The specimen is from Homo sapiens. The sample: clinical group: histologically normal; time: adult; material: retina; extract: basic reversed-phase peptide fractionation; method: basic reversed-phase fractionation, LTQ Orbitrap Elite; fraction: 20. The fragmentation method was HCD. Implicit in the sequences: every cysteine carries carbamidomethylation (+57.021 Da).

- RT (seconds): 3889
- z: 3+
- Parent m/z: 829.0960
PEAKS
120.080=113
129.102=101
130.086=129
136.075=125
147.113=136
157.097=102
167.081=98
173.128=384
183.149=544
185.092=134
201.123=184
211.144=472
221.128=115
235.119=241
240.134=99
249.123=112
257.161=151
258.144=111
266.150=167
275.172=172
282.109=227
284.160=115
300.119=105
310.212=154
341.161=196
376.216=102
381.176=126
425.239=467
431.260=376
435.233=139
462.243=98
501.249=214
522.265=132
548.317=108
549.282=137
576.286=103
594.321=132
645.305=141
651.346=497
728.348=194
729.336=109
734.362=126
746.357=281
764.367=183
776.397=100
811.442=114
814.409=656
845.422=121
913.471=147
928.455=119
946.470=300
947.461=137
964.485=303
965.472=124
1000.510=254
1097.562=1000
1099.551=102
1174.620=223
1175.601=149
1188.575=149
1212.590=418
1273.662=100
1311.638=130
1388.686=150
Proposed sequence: SIPHLNNSTPLVDPSVYGYGVQK 99%
Molecular formula: C112H173N29O35
Matched intensity: 76%
Bond coverage: 16 of 22
Source protein: Far upstream element-binding protein 3 (FUBP3, Q96I24)
Protein positions: 35-57
Precursor neutral mass: 2484.266 Da
Order not shown by the fragments: S1-I2, P3-H4, S8-T9, P10-L11, G20-V21
Peak identities:
y1-H2O 129.102
y1-NH3 130.086
Y immonium 136.075
y1 147.113
internal GV 157.097
internal PS-H2O 167.081
a2 173.128
internal IP-CO 183.149
internal PS 185.092
b2 201.123
internal IP 211.144
internal PH 235.119
y2-H2O 257.161
y2-NH3 258.144
internal PSV-H2O 266.150
y2 275.172
internal DPS-H2O 282.109
internal PSV 284.160
internal DPS 300.119
internal PLV 310.212
internal PLVD 425.239
y4 431.260
b4 435.233
internal PHLN 462.243
b10-H2O^2 522.265
b5 548.317
y10^2 549.282
internal PHLNN 576.286
y5 594.321
y6 651.346
b7 776.397
y7 814.409
b8-H2O 845.422
y8 913.471
b18^2 946.470
b9-NH3 947.461
b9 964.485
y9 1000.510
y10 1097.562
b11 1174.620
y11 1212.590
y12 1311.638